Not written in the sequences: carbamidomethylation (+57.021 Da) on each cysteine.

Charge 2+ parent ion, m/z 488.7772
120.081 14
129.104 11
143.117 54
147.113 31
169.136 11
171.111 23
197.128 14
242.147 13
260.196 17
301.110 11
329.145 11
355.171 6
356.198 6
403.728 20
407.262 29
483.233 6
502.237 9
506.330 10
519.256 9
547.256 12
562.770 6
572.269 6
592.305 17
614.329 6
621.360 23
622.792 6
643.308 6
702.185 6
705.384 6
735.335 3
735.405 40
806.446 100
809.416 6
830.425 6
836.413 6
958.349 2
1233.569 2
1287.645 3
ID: GLANDVFIK
Est. probability: 99%
Formula: C45H73N11O13 | Bond coverage: 7 of 8 | From protein: alpha-D-xyloside xylohydrolase (LOC101494739, A0A1S2XM27) | Location: 395-403 | Protein's organism: Cicer arietinum
Interpreted peaks:
120.081 14 imm. F
129.104 11 unassigned
143.117 54 a2
147.113 31 y1
169.136 11 unassigned
171.111 23 b2
197.128 14 unassigned
242.147 13 b3
260.196 17 y2
301.110 11 unassigned
329.145 11 int NDV
355.171 6 unassigned
356.198 6 b4
403.728 20 y7++
407.262 29 y3
483.233 6 unassigned
502.237 9 unassigned
506.330 10 y4
519.256 9 unassigned
547.256 12 unassigned
562.770 6 unassigned
572.269 6 unassigned
592.305 17 unassigned
614.329 6 unassigned
621.360 23 y5
622.792 6 unassigned
643.308 6 unassigned
702.185 6 unassigned
705.384 6 unassigned
735.335 3 unassigned
735.405 40 y6
806.446 100 y7
809.416 6 unassigned
830.425 6 b8
836.413 6 unassigned
958.349 2 unassigned
1233.569 2 unassigned
1287.645 3 unassigned

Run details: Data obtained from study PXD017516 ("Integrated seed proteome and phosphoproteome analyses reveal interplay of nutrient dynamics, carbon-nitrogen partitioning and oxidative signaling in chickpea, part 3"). Source organism: Cicer arietinum. Phosphoproteome study of chickpea seeds across three sequential developmental phases (nutrient synthesis, accumulation and utilization), spanning the photoheterotrophic developing seed to mature and germinating seeds. TiO2-enriched phosphopeptides from each phase were analysed in triplicate. enzyme=trypsin. Data acquired on TripleTOF 6600.